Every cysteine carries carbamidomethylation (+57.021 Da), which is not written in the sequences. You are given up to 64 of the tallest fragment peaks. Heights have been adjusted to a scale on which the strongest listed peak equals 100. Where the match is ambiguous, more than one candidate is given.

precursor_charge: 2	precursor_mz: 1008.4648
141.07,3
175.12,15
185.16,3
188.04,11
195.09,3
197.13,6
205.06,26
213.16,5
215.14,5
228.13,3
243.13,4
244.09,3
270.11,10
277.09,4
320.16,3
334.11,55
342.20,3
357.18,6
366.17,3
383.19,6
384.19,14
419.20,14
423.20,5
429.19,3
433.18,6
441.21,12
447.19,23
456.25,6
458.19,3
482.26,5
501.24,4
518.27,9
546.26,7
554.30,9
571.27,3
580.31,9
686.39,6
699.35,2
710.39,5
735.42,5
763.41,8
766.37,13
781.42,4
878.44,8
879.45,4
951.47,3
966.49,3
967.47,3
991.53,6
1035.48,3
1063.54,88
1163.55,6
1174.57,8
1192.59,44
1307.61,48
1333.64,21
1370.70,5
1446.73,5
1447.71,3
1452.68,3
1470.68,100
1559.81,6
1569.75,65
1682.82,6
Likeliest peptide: GM[+15.9949]EIVYDEPSLGEYLER [very strong]
Chemical formula: C88H134N20O32S; Mass error: -2.1 ppm; Matched intensity: 74%; From protein: Carbamoyl phosphate synthase large chain (carB, A0ABY3ZFN0); Position in protein: 727-743; Protein's organism: Streptomyces rimosus; Residues the ladder does not order: G1-M2, G12-E13, Y14-E16
What each peak is:
141.07,3 "b2-CH4SO"
175.12,15 "y1"
185.16,3 "internal IV-CO"
188.04,11 "?"
195.09,3 "?"
197.13,6 "?"
205.06,26 "b2"
213.16,5 "internal IV"
215.14,5 "internal EI-CO"
228.13,3 "?"
243.13,4 "internal EI"
244.09,3 "?"
270.11,10 "b3-CH4SO"
277.09,4 "internal M[+15.9949]E"
320.16,3 "?"
334.11,55 "b3"
342.20,3 "internal EIV"
357.18,6 "?"
366.17,3 "?"
383.19,6 "b4-CH4SO"
384.19,14 "?"
419.20,14 "a4"
423.20,5 "?"
429.19,3 "?"
433.18,6 "?"
441.21,12 "?"
447.19,23 "b4"
456.25,6 "?"
458.19,3 "?"
482.26,5 "b5-CH4SO"
501.24,4 "?"
518.27,9 "a5"
546.26,7 "b5"
554.30,9 "?"
571.27,3 "?"
580.31,9 "y4"
686.39,6 "?"
699.35,2 "?"
710.39,5 "?"
735.42,5 "?"
763.41,8 "?"
766.37,13 "y6"
781.42,4 "?"
878.44,8 "?"
879.45,4 "y7"
951.47,3 "?"
966.49,3 "y8"
967.47,3 "?"
991.53,6 "?"
1035.48,3 "?"
1063.54,88 "y9"
1163.55,6 "?"
1174.57,8 "y10-H2O"
1192.59,44 "y10"
1307.61,48 "y11"
1333.64,21 "?"
1370.70,5 "?"
1446.73,5 "?"
1447.71,3 "?"
1452.68,3 "?"
1470.68,100 "y12"
1559.81,6 "?"
1569.75,65 "y13"
1682.82,6 "y14"

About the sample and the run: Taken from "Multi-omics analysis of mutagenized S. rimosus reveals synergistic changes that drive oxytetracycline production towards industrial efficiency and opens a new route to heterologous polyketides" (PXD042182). The specimen is from Streptomyces rimosus subsp. rimosus. Digest: trypsin. Recorded on Q Exactive HF. The software merged each recognised isotope cluster into one peak at charge 1.